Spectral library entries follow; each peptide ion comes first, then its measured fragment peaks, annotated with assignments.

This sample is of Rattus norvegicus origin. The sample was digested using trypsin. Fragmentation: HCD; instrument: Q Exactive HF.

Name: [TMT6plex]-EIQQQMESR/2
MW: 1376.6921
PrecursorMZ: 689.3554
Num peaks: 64
101.071 12 imm Q
102.056 8 imm E
104.053 7 imm M
110.072 19
112.087 13 imm R-NH3
116.070 8
158.092 14 y1-NH3
175.119 60 y1
176.160 7
218.608 13
218.634 24
230.170 67 intact tag
245.124 19 y2-NH3
248.181 29
257.124 7 QQ internal
262.151 100 y2
331.217 19 a1
345.196 8
356.158 7
359.213 53 b1
364.712 7
373.225 8
376.275 14
391.192 6 y3
400.261 10
428.740 12
444.305 8 a2
460.225 8
472.299 29 b2
473.320 7
588.354 10
600.359 37 b3
635.821 7
636.335 12
637.327 17
646.369 9
648.822 15
650.297 8 y5
658.346 26
668.348 7
669.344 23
669.673 8
672.375 6
674.357 9
680.352 23 precursor-H2O++
680.845 38 precursor-NH3++
728.416 20 b4
729.407 8
778.354 10 y6
856.477 34 b5
857.468 11
889.395 6 y7-NH3
906.409 21 y7
918.524 10
987.508 17 b6
1019.495 36 y8
1116.557 42 b7
1118.546 7
1148.532 15
1203.577 11 b8
1205.577 7
1219.573 28
1220.584 68
1222.586 59
Match probability: 99%

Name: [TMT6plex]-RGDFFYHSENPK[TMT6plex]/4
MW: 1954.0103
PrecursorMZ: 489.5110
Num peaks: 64
102.056 4 imm E
110.072 100 imm H
110.081 3
120.081 8 imm F
136.076 18 imm Y
175.119 4
189.087 3 SE-CO internal
216.866 4
216.886 6
216.906 6
217.082 7 SE internal
217.260 3
217.292 10
230.171 17 intact tag
237.168 22 y2++
242.161 3
243.670 4
248.182 9
277.164 11
279.664 17 b3++
321.215 8
353.199 4 b4++
356.194 4
367.230 4
375.534 4
376.277 46 y1
384.865 7 b7+++
386.264 3
401.266 4
407.872 8
413.875 7 b8+++
426.732 12 b5++
433.300 4
442.281 8
450.885 4
451.222 5
456.892 3 b9+++
457.231 3 b9+++ M+1
457.299 7
465.296 3
473.330 72 y2
485.259 4 precursor-NH3++++
494.266 11
507.308 3
508.264 42 b6++
520.332 3
544.368 4
562.795 8
570.352 3
571.349 4
576.268 3
576.791 11 b7++
578.858 3
587.373 10 y3
598.340 4
620.306 3 b8++
677.318 3
685.336 3
716.415 5 y4
803.441 4 y5
852.458 8 b5
887.452 3
987.526 5 a6
1015.524 10 b6
Match probability: 99%

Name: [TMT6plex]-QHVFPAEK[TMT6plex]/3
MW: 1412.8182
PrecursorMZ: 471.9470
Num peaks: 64
101.071 8 imm Q
102.056 18 imm E
110.072 21 imm H
112.088 12
116.071 7
120.081 37 imm F
136.076 8
158.093 19
175.119 75
195.077 7
218.062 15
224.660 11
230.171 58 intact tag
241.083 7
245.125 10
248.148 8 b2++
262.151 21
288.689 100
297.682 7 b3++
315.261 10
321.695 23
330.208 24
337.208 9 y4++
343.255 21
344.209 14
349.244 15
358.230 8 b1
376.278 21 y1
377.238 86
386.217 18
394.731 7
400.213 16
408.729 15
409.220 58
439.773 11
440.220 11
445.899 9
446.230 48
448.314 12
451.907 12
464.737 7
476.308 44
493.333 9
495.289 27 b2
505.321 10 y2
520.251 15
528.336 7
538.263 69
559.346 15
576.365 22
594.357 12 b3
600.307 21
622.342 10
649.296 8
656.398 8
667.306 29
673.412 19 y4
677.291 7
768.449 9
778.337 58
785.453 16
789.450 7
805.345 8
861.376 7
Match probability: 99%

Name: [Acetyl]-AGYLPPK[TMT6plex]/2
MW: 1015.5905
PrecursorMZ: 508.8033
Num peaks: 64
101.071 5
102.056 10
104.053 4
110.072 45
120.081 21
136.076 100 imm Y
155.082 7
158.092 3
166.086 4
169.134 14
171.077 4 b2
175.119 18
175.156 3
193.098 13
197.128 8
226.663 6
230.171 43 intact tag
237.168 5
240.660 4
248.181 30
249.180 3
285.694 21
306.145 25 a3
312.688 12
315.261 5
334.140 22 b3
339.235 4
343.255 10
345.197 18
367.229 23
375.273 4
376.276 72 y1
389.254 4
423.748 5
433.298 11
442.250 3
447.313 7
469.278 18
472.289 3
473.331 30 y2
475.344 4
480.314 7
487.944 3
489.361 15
518.296 6
522.304 10
529.259 8
539.340 3
570.383 44 y3
624.369 9
631.380 8
632.369 7
632.695 3
633.029 4
633.354 5
634.339 4
650.365 21
673.422 3
683.467 5 y4
744.465 4
749.432 8
831.496 6
846.479 4
903.503 4
Match probability: 98%